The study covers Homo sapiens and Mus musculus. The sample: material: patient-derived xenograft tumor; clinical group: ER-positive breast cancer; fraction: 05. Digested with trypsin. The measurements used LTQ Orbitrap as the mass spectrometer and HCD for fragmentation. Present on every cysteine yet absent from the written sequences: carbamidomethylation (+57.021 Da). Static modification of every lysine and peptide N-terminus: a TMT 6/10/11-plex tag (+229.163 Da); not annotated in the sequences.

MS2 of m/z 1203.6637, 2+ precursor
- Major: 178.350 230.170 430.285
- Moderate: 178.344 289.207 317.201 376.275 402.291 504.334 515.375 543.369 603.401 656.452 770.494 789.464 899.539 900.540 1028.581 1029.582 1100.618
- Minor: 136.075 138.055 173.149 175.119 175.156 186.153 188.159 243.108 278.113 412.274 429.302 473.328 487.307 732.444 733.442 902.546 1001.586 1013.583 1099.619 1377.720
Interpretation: SLLLNEEAYNQLGEVQK (99%)
Modifications: only the fixed ones; Calculated monoisotopic mass: 2405.3208 Da; Matched intensity: 72%; Protein match: HEAT repeat-containing protein 5A (HEATR5A, Q86XA9); Protein positions: 6-22; Observed mass: 2405.313 Da; Termini: one end was not made by the enzyme; Stretches of unproven order: Y9-Q11
Identified fragments: 376.275 = y1, 504.334 = y2, 603.401 = y3, 732.444 = y4, 789.464 = y5, 902.546 = y6, 317.201 = b1, 430.285 = b2, 543.369 = b3, 656.452 = b4, 770.494 = b5, 899.539 = b6, 1028.581 = b7, 1099.619 = b8, 487.307 = y2-NH3, 1013.583 = y7-NH3, 412.274 = b2-H2O, 289.207 = a1, 402.291 = a2, 515.375 = a3, 243.108 = NQ internal, 278.113 = YN internal, 136.075 = immonium Y, 230.170 = whole tag, 900.540 = b6 M+1, 1029.582 = b7 M+1